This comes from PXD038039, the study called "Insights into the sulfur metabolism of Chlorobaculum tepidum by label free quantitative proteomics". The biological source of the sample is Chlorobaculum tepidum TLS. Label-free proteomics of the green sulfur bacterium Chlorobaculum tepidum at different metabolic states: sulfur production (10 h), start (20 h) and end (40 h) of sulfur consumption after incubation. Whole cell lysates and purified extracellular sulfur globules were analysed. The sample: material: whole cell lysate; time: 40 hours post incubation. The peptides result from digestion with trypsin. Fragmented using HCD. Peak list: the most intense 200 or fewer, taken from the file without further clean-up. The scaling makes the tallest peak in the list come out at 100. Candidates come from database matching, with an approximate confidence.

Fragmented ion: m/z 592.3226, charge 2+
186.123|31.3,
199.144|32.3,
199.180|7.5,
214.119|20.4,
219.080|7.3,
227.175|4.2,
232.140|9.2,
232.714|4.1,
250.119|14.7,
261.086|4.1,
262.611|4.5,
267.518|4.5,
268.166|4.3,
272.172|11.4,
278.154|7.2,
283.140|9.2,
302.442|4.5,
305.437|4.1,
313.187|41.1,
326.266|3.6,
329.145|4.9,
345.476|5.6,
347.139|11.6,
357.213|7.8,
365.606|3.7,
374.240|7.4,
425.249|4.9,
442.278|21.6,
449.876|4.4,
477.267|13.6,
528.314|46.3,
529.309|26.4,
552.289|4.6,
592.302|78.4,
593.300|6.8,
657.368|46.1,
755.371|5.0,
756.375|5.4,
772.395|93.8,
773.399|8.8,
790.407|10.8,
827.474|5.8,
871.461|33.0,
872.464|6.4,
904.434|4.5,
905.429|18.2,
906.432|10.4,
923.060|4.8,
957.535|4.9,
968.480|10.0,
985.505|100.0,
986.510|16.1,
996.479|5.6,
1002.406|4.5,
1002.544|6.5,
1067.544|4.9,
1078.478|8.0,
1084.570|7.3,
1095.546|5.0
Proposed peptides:
1) VVNVDQSPIGR - firm, 99%
Mods: none | Monoisotopic mass: 1182.6357 Da | Error: -4.3 ppm | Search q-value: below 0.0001 | Protein: UvrABC system protein A (uvrA1, Q8KBU3) | Position in protein: 687-697 | Observed mass: 1182.631 Da | Order not shown by the fragments: P8-I9, G10-R11
Fragment matches:
internal-VN-CO: 186.123
b(2): 199.144
internal-VN: 214.119
y(2): 232.140
internal-PIG: 268.166
b(3): 313.187
internal-NVD: 329.145
y(4)-NH3: 425.249
y(4): 442.278
y(5): 529.309
y(6): 657.368
y(7)-NH3: 755.371
y(7): 772.395
y(7) iso1: 773.399
y(8): 871.461
y(8) iso1: 872.464
y(9)-NH3: 968.480
y(9): 985.505
y(9) iso1: 986.510
y(10)-NH3: 1067.544
y(10): 1084.570